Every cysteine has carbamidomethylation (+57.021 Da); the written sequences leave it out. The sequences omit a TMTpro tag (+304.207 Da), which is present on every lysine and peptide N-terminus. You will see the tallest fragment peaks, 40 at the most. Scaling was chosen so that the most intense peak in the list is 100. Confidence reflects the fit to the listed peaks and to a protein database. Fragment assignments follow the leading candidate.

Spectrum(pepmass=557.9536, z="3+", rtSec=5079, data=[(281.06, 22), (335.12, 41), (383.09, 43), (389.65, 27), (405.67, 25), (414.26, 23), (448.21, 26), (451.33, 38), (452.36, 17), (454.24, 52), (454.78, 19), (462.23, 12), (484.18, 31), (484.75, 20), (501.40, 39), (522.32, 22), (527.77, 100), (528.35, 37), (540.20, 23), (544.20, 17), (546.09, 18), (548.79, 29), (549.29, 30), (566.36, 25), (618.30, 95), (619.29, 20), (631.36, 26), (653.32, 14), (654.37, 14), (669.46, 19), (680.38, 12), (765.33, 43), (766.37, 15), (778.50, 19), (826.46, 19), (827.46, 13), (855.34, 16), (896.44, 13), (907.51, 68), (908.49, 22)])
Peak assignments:
| m/z | ion |
|---|---|
| 335.12 | y2 +CR |
| 618.30 | y5 +GPE |
| 765.33 | y6 +F |
| 383.09 | y6^2+ |
| 631.36 | b4 |
| 778.50 | b5 +F |
| 907.51 | b6 +E |
| 454.24 | b6^2+ |
| 527.77 | b7^2+ +F |
| 669.46 | b10^2+ +GPE |
| 544.20 | y4-NH3 |
| 619.29 | y5 isotope |
| 766.37 | y6 isotope |
| 908.49 | b6 isotope |
Possible identities:
* VLGGFEFGPECR [very strong, 99%]
Mods: only the fixed ones; Molecular formula: C69[13C]7H115N17[15N]2O21S; Calculated monoisotopic mass: 1670.8411 Da; Intensity explained: 50%; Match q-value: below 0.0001; Observed mass: 1670.839 Da

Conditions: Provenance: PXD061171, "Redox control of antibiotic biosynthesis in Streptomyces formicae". Species sampled: Streptomyces formicae. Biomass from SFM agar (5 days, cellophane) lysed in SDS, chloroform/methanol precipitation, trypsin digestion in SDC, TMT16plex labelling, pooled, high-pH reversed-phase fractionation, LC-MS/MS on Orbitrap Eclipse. The sample: material: whole-cell biomass; medium: SFM agar; time: 5 days growth. Digested with trypsin. Fragment spectra were generated by CID and measured on Orbitrap Eclipse. Fragments were measured at unit resolution, so match them within 0.5 m/z.